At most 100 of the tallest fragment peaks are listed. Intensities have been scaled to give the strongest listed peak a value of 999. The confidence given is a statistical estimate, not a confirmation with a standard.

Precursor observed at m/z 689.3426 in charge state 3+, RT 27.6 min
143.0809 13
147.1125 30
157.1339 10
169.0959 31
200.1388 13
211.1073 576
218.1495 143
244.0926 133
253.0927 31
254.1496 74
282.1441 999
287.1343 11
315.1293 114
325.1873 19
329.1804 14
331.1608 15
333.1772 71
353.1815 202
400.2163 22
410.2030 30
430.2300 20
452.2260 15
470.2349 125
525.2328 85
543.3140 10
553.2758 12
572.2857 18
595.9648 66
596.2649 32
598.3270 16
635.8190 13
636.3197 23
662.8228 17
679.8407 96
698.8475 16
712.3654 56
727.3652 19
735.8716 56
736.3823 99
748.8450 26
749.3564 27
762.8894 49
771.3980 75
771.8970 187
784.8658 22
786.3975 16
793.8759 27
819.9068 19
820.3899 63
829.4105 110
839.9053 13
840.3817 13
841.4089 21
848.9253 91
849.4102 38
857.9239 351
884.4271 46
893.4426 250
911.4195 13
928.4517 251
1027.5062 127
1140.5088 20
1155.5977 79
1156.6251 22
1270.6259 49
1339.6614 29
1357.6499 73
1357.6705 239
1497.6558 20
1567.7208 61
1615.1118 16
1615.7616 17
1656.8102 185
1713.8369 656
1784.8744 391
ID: LN[-17.0265]AAGDAISDKVSENKHDAK
Match probability: 75%
Alternative assignments: other (confidence 25%)
Identified fragments: internal AA at 143.0809; y1 at 147.1125; y2-H2O at 200.1388; b2 at 211.1073; y2 at 218.1495; internal EN at 244.0926; internal HD at 253.0927; a3 at 254.1496; b3 at 282.1441; internal AAGD at 315.1293; a4 at 325.1873; internal SDK at 331.1608; y3 at 333.1772; b4 at 353.1815; b5 at 410.2030; internal SDKV at 430.2300; y4-H2O at 452.2260; y4 at 470.2349; b6 at 525.2328; b7 at 596.2649; y5 at 598.3270; y11^2 at 635.8190; y6 at 712.3654; y13-NH3^2 at 727.3652; y13^2 at 735.8716; y14-NH3^2 at 762.8894; y14^2 at 771.3980; y15-H2O^2 at 819.9068; y15-NH3^2 at 820.3899; y7 at 841.4089; y16-NH3^2 at 848.9253; y17-NH3^2 at 884.4271; b10 at 911.4195; y8 at 928.4517; y9 at 1027.5062; y10 at 1155.5977; y11 at 1270.6259; y12-H2O at 1339.6614; y12 at 1357.6705; y15 at 1656.8102; y16 at 1713.8369; y17 at 1784.8744

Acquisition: Sample source (organism): Sordaria macrospora. Experimental condition: strain: R19027 (wild type); genotype: wild type; genome: PRJNA391581; material: mycelium; time: 7 days; medium: BMM liquid medium; method: trypsin digestion, pH 8. enzyme=trypsin.